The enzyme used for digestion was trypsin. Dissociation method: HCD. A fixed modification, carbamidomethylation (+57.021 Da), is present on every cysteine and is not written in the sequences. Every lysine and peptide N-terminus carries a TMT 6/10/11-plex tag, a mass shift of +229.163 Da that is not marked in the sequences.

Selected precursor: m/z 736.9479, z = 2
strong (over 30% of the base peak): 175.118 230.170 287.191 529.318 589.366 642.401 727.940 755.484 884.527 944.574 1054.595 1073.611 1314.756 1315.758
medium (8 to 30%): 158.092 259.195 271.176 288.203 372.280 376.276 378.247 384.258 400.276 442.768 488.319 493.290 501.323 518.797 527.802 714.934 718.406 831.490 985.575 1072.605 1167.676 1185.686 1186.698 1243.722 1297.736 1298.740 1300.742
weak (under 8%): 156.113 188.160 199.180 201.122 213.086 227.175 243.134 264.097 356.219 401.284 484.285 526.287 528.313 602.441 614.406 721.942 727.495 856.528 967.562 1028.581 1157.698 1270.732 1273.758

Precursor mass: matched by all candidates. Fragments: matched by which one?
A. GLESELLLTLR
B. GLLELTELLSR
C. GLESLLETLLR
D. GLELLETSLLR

(D)
A count of matched b and y ions gives 9 for A, 12 for B, 11 for C and 19 for D.

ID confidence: confident
Fragment matches: 175.118 y1, 288.203 y2, 401.284 y3, 488.319 y4, 589.366 y5, 718.406 y6, 831.490 y7, 944.574 y8, 1073.611 y9, 1186.698 y10, 287.191 b1, 400.276 b2, 529.318 b3, 642.401 b4, 755.484 b5, 884.527 b6, 985.575 b7, 1072.605 b8, 1185.686 b9, 158.092 y1-NH3, 271.176 y2-NH3, 384.258 y3-NH3, 528.313 y9-H2O++, 967.562 b7-H2O, 1054.595 b8-H2O, 1167.676 b9-H2O, 259.195 a1, 372.280 a2, 501.323 a3, 614.406 a4, 727.495 a5, 856.528 a6, 1157.698 a9, 727.940 precursor-H2O++, 199.180 int. LL-CO, 201.122 int. SL, 227.175 int. LL, 243.134 int. LE, 356.219 int. LEL, 230.170 whole tag